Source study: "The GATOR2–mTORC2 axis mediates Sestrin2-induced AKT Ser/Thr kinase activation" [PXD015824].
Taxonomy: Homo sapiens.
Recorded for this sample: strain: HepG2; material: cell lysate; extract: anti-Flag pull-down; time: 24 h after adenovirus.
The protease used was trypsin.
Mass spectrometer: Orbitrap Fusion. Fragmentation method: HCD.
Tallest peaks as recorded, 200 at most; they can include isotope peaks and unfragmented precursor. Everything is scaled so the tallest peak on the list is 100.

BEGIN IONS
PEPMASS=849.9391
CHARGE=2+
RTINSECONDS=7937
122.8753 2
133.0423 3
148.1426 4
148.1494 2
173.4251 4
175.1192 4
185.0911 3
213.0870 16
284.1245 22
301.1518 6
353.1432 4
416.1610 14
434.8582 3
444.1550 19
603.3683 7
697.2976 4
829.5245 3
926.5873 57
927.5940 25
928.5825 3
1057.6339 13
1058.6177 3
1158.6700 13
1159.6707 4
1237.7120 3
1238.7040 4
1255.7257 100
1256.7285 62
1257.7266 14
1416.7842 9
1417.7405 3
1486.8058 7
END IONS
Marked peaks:
| m/z | ion |
|---|---|
| 175.1192 | y1 +R |
| 603.3683 | y5 |
| 829.5245 | y7 +LL |
| 926.5873 | y8 +P |
| 1057.6339 | y9 +M |
| 1158.6700 | y10 +T |
| 1255.7257 | y11 +P |
| 1486.8058 | y13 +AC[+57.0215] |
| 213.0870 | b2 +PD |
| 284.1245 | b3 +A |
| 444.1550 | b4 +C[+57.0215] |
| 1237.7120 | y11-H2O |
| 1238.7040 | y11-NH3 |
| 185.0911 | a2 |
| 416.1610 | a4 |
| 133.0423 | imm. C(cam) |
| 927.5940 | y8 13C |
| 1159.6707 | y10 13C |
| 1256.7285 | y11 13C |
| 1257.7266 | y11 13C2 |
Shortlist:
1. PDAC[+57.0215]PTMPLLAMLLR (0.99)
PTMs: carbamidomethylation on C4
Chemical formula: C74H127N19O20S3
Theoretical neutral mass: 1697.8667 Da
Explained intensity: 89%
Bond coverage: 9 of 14
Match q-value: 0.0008
Source protein: Gem-associated protein 4 (GEMIN4, P57678)
Position in protein: 207-221
Taxon: Homo sapiens